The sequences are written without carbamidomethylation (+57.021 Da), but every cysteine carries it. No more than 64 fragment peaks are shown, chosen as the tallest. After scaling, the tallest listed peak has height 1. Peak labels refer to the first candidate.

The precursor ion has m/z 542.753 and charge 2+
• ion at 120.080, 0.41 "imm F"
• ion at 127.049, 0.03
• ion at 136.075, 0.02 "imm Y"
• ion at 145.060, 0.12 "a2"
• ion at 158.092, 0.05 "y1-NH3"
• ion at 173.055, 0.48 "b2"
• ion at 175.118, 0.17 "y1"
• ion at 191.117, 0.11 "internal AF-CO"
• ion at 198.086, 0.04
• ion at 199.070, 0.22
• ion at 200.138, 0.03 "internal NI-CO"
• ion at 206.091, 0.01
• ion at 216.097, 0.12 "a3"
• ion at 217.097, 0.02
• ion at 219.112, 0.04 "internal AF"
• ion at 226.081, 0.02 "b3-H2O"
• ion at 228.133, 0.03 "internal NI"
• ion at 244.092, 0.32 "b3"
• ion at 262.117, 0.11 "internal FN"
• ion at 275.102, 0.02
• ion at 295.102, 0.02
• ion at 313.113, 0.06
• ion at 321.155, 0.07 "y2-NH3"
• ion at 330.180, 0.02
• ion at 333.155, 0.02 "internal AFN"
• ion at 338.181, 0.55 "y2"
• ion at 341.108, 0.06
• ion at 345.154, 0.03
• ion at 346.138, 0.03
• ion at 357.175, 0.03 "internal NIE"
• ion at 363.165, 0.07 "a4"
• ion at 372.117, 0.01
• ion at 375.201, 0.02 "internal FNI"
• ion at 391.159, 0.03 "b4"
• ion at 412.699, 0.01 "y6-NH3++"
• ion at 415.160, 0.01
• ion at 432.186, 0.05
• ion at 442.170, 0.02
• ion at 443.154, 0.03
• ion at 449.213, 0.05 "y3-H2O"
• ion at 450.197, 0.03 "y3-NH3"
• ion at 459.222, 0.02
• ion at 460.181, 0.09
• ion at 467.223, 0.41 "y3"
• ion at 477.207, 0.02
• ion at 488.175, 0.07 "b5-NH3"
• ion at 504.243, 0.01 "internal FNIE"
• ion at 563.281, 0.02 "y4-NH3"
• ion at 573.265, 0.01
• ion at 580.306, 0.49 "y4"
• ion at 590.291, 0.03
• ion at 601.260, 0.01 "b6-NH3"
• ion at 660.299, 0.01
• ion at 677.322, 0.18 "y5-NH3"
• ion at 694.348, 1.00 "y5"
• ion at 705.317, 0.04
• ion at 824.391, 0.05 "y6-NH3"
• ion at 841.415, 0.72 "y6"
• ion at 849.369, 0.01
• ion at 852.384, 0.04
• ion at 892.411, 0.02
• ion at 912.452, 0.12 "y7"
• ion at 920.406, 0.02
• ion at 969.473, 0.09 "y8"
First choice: N(+0.98)GAFNIEYR, very strong
PTMs: deamidation on N1
Formula: C48H69N13O16
Monoisotopic mass: 1083.4985 Da
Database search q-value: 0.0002
Source protein: Fmu (Sun) domain protein (Fjoh_4781, A5FAI6)
Residues: 272-280

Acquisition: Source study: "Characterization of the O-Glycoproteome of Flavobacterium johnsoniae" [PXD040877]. Taxon: Flavobacterium johnsoniae UW101. Sample details: strain: UW101; material: soluble fraction; extract: SDS-PAGE gel bands, trypsin digest. Protease: trypsin. Instrument used: Orbitrap Fusion Lumos.